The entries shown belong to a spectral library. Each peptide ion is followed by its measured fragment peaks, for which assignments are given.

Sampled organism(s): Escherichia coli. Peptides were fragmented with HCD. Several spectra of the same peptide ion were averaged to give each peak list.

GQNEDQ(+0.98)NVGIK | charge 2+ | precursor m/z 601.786
84.045	22	immonium E-18
84.081	33	immonium K-17
86.097	34	immonium L/I
87.080	4	?
101.071	19	immonium Q
104.053	18	?
110.072	18	?
129.066	27	?
129.102	100	y1-18
130.087	24	y1-17
141.066	11	?
143.118	5	?
147.113	54	y1
152.034	13	?
166.062	6	?
169.061	53	b2-17
175.120	7	?
186.088	61	b2
188.075	12	?
197.130	5	?
198.088	7	?
200.139	6	?
209.057	5	?
216.099	8	?
218.150	38	?
225.099	6	?
226.083	14	?
226.119	5	?
233.096	24	?
235.119	24	?
240.098	5	?
243.110	9	?
256.165	5	?
257.161	25	?
260.197	11	y2
261.091	11	?
283.105	7	b3-17
285.156	50	?
311.173	6	?
317.219	81	y3
328.200	9	?
339.204	6	?
350.705	6	?
356.194	24	?
356.232	31	?
384.225	27	int(NVGI)
389.150	5	?
410.244	7	?
416.289	10	y4
427.268	22	?
437.251	6	?
455.263	16	?
462.753	5	?
473.310	7	?
475.290	9	?
530.332	9	y5
544.312	9	?
659.375	10	y6
700.401	33	?
774.399	19	y7
814.444	11	?
903.447	6	y8
1000.454	5	y9-17
1017.488	13	y9
Confidence: fairly confident

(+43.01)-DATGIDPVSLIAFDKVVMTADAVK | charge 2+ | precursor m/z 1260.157
129.103	5	y1-18
130.086	3	y1-17
140.064	15	?
140.071	4	?
147.113	8	y1
169.134	7	int(PV-28)
175.119	17	?
197.129	11	int(PV)
230.078	19	b2
246.182	13	y2
284.161	7	int(PVS)
285.119	4	?
313.115	18	b3-18
317.220	25	y3
331.125	24	b3
370.136	90	b4-18
379.234	11	?
387.188	26	int(TGID)
388.147	59	b4
397.245	16	int(PVSL)
432.245	11	y4
458.225	21	?
494.262	11	?
503.283	10	y5
510.330	11	int(PVSLI)
564.278	3	?
587.351	8	?
598.247	13	b6-18
604.331	17	y6
616.259	10	b6
625.357	10	?
716.393	21	?
735.371	24	y7
812.377	11	b8
834.442	28	y8
843.456	11	?
854.471	17	y16^2+
933.513	34	y9
943.526	8	y18-18^2+
952.533	100	y18^2+
1005.531	20	?
1010.047	22	y19^2+
1061.604	25	y10
1078.523	4	?
1095.100	11	y21^2+
1145.579	27	?
1169.693	7	?
1176.629	19	y11
1181.137	18	y23^2+
1238.656	19	?
1242.604	9	?
1243.579	12	?
1248.628	8	?
1251.647	26	p-17^2+
1300.726	9	?
1323.698	33	y12
1394.736	67	y13
1507.811	60	y14
1620.905	17	y15
1707.936	36	y16
1757.949	6	?
1806.995	6	y17
1904.059	37	y18
2019.088	27	y19
Confidence: confident

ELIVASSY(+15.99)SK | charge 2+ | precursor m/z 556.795
84.045	5	immonium E-18
84.081	12	immonium K-17
86.097	100	immonium L/I
86.102	4	?
101.071	3	?
102.055	5	a1
110.071	8	?
120.080	3	?
129.066	7	?
129.102	23	y1-18
130.086	7	y1-17
136.076	9	immonium Y
143.117	4	?
147.113	15	y1
169.133	7	?
175.119	17	?
183.112	4	?
185.165	9	int(IV-28)
193.097	5	?
196.144	3	?
197.128	16	?
199.180	5	int(LI-28)
200.103	3	?
201.086	5	?
201.123	4	?
213.159	4	int(IV)
215.139	40	a2
217.081	3	?
218.150	5	?
225.124	8	b2-18
227.174	7	int(LI)
229.118	5	?
232.140	3	?
234.144	5	y2
243.134	25	b2
258.108	3	?
258.144	4	int(VAS)
268.165	4	?
283.140	5	?
286.140	12	?
300.156	4	?
310.211	6	?
311.135	4	?
312.154	7	?
312.190	3	?
329.145	5	?
331.234	8	?
338.208	9	b3-18
339.166	3	?
340.259	6	?
356.217	4	b3
357.176	13	?
413.204	4	y3
414.748	5	?
458.269	4	?
516.277	13	?
540.311	5	?
587.266	7	y5
628.376	5	?
644.372	8	?
658.302	22	y6
757.358	9	?
828.491	9	?
870.457	4	y8
Confidence: confident